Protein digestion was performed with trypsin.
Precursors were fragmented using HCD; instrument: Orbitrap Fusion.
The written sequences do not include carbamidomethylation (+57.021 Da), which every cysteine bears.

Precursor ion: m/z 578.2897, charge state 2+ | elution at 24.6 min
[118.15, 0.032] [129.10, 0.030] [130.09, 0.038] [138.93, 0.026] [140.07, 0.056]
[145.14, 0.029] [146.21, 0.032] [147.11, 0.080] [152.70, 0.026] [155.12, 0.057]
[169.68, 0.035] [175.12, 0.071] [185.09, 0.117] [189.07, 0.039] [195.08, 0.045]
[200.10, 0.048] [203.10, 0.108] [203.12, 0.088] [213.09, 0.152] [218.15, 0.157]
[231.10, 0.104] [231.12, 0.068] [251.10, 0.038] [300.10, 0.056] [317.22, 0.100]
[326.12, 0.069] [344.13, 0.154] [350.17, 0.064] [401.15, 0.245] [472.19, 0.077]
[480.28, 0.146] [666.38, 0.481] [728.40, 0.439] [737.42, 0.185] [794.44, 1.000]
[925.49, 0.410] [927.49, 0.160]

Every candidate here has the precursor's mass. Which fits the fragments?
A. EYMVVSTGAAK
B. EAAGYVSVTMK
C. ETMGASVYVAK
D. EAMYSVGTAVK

Answer: C

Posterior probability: 99%
Ion assignments:
y1	147.11
y2	218.15
y3	317.22
y4	480.28
y6	666.38
y7	737.42
y8	794.44
y9	925.49
b2	231.10
y1-H2O	129.10
y1-NH3	130.09
b2-H2O	213.09
b3-H2O	344.13
b4-H2O	401.15
b5-H2O	472.19
a2	203.10
internal MG	189.07
internal SVY	350.17